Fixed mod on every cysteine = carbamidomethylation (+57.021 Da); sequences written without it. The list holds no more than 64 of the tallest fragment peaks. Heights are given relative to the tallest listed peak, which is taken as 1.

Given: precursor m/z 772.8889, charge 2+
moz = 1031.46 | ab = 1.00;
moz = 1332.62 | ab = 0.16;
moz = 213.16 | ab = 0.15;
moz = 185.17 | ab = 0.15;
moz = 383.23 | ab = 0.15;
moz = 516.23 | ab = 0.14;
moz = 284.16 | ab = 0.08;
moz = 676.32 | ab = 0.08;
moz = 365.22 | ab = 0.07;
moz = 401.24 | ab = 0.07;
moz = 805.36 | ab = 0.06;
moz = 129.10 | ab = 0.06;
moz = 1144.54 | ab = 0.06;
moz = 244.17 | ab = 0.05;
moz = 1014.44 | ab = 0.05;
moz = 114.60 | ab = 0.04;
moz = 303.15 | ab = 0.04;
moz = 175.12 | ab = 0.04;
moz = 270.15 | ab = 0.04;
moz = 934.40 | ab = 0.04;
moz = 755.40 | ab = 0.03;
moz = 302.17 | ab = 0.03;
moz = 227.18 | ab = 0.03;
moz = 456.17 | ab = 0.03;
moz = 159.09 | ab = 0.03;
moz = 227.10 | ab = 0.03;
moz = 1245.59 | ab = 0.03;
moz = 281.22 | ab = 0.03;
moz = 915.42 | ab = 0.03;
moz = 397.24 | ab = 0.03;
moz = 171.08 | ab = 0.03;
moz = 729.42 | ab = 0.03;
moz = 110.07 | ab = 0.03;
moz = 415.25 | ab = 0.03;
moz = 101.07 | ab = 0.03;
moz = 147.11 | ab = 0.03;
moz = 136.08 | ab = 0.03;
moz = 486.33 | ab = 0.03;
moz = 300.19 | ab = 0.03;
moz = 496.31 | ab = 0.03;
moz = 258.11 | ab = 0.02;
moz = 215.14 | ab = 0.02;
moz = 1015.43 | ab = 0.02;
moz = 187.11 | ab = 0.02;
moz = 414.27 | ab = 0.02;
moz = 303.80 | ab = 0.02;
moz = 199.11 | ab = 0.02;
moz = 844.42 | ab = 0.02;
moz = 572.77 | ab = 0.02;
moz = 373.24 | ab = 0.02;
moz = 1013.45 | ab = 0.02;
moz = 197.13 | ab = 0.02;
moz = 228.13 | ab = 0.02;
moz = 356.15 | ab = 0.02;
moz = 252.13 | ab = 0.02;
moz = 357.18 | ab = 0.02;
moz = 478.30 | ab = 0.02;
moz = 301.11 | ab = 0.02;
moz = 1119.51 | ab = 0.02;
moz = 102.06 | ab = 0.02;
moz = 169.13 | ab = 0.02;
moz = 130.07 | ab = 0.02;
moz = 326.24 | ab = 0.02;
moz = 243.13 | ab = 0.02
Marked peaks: 175.12 = y1 +R, 676.32 = y6, 805.36 = y7 +E, 934.40 = y8 +E, 1031.46 = y9 +P, 516.23 = y9++, 1144.54 = y10 +L, 572.77 = y10++, 1245.59 = y11 +T, 1332.62 = y12 +S, 213.16 = b2 +IV, 300.19 = b3 +S, 401.24 = b4 +T, 1013.45 = y9-H2O, 1014.44 = y9-NH3, 383.23 = b4-H2O, 496.31 = b5-H2O, 185.17 = a2, 373.24 = a4, 187.11 = VS internal, 197.13 = TL-H2O internal, 199.11 = PE-CO internal, 215.14 = TL internal, 227.10 = PE internal, 228.13 = LN internal, 284.16 = STL-H2O internal, 302.17 = STL internal, 356.15 = PEE internal, 102.06 = E immonium
Call: IVSTLPEEGGCLNR, 0.99
Elemental formula: C64H109N19O23S | Calculated mass: 1543.7664 Da | Precursor error: -2.1 ppm | Share of listed intensity explained: 72% | Cleavages seen: 8 of 13 | Precursor neutral mass: 1543.763 Da | Peptide ends: one end was not made by the enzyme

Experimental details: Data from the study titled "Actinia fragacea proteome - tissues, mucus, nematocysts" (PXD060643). Taxonomy: Actinia fragacea. Recorded for this sample: extract: SDT buffer protein extract, trypsin digest. Proteins were proteolysed with trypsin. The mass spectrometer used was Q Exactive HF, with HCD as the fragmentation method.